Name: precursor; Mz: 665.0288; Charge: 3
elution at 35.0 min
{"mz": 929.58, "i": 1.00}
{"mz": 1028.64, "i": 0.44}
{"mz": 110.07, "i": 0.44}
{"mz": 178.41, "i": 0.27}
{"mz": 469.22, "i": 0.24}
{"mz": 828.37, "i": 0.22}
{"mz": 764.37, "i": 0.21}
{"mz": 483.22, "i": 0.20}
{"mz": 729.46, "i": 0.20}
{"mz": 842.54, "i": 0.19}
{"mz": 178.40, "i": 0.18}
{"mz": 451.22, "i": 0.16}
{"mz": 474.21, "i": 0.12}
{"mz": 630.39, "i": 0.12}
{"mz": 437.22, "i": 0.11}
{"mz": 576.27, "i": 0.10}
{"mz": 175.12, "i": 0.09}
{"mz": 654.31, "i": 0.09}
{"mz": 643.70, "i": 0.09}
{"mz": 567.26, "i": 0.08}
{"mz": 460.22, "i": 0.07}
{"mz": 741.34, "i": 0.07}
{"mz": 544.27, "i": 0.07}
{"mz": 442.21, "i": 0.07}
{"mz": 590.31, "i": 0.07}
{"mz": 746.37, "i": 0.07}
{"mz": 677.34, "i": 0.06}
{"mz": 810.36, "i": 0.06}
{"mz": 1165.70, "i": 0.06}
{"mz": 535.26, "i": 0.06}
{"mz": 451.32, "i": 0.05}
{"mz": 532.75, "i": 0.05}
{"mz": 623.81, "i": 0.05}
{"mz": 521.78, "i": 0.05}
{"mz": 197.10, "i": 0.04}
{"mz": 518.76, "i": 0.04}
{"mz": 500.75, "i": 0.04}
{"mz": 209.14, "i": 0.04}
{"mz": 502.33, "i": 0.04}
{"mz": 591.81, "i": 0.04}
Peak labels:
mz,ion
175.12,y1 +R
502.33,y4 +LTL
630.39,y5 +Q
729.46,y6 +V
842.54,y7 +L
929.58,y8 +S
1028.64,y9 +V
1165.70,y10 +H
654.31,b3 +[TMTpro]-SM[Oxidation]D
741.34,b4 +S
828.37,b5 +S
483.22,b6^2 +H
532.75,b7^2 +V
576.27,b8^2 +S
590.31,b3-64
677.34,b4-64
764.37,b5-64
810.36,b5-18
474.21,b6-18^2
567.26,b8-18^2
623.81,b9-18^2
643.70,precursor-64^3
110.07,immonium H
Candidate sequences: {"[TMTpro]-SM[Oxidation]DSSHVSLVQLTLR": "99%"}
Mods: a TMTpro tag on the N-terminus and oxidation on M2; Theoretical neutral mass: 1992.0635 Da; Error: +0.6 ppm; Matched intensity: 72%; Backbone bonds with an ion: 10 of 14; Organism: Homo sapiens; Measured neutral mass: 1992.065 Da

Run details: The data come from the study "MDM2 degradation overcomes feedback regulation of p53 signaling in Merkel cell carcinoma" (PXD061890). The biological source of the sample is Homo sapiens. Proteins were digested with trypsin. Peptides were fragmented with HCD and the spectra were recorded on Orbitrap Fusion Lumos.